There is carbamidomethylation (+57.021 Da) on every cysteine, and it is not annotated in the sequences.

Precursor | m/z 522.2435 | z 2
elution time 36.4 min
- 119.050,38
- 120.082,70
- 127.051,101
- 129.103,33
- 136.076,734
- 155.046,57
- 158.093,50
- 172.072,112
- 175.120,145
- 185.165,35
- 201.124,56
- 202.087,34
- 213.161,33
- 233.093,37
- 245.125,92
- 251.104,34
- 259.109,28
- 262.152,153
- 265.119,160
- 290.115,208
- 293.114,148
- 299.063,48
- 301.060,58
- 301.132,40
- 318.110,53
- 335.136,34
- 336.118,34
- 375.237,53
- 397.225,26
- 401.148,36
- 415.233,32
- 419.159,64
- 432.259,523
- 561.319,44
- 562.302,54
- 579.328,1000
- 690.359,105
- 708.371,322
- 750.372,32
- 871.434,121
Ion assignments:
  175.120 y1
  262.152 y2
  375.237 y3
  432.259 y4
  579.328 y5
  708.371 y6
  871.434 y7
  336.118 b3
  158.093 y1-NH3
  245.125 y2-NH3
  415.233 y4-NH3
  561.319 y5-H2O
  562.302 y5-NH3
  690.359 y6-H2O
  155.046 b2-H2O
  318.110 b3-H2O
  201.124 internal-IS
  265.119 internal-YE-CO
  293.114 internal-YE
  120.082 imm F
  136.076 imm Y
Hits:
1. GN[+0.9840]YEFGISR [80%]
2. GNYEFGISR via the M+1 peak [15%]
Source protein: Intraflagellar transport protein 70A (IFT70A, Q86WT1); Position in protein: 558-566; Protein's organism: Homo sapiens

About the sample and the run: organism=Homo sapiens. The proteins were cleaved with trypsin. Peptide fragmentation: HCD.